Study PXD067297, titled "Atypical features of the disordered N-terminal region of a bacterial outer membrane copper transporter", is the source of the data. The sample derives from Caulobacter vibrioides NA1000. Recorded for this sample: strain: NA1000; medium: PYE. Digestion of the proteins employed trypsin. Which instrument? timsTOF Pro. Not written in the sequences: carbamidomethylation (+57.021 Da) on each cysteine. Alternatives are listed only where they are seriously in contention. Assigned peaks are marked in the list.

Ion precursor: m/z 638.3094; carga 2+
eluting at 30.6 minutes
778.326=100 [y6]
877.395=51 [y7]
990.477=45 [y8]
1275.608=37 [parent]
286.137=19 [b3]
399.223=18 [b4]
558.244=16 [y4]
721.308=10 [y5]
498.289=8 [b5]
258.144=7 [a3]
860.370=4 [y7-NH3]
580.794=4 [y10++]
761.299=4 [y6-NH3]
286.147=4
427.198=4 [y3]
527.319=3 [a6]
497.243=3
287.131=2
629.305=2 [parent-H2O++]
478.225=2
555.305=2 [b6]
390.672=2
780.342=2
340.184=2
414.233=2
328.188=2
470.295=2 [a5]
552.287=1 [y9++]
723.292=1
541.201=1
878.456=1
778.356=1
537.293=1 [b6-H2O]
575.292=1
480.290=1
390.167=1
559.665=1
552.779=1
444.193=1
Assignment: DGILVGYMHDR
ID confidence: almost certain
Not ruled out: none in contention
Mods: none
Formula: C55H86N16O17S
Theoretical neutral mass: 1274.6078 Da
Precursor mass error: -2.7 ppm
Taxon: Caulobacter vibrioides
Precursor neutral mass: 1274.604 Da
Residues the ladder does not order: H9-R11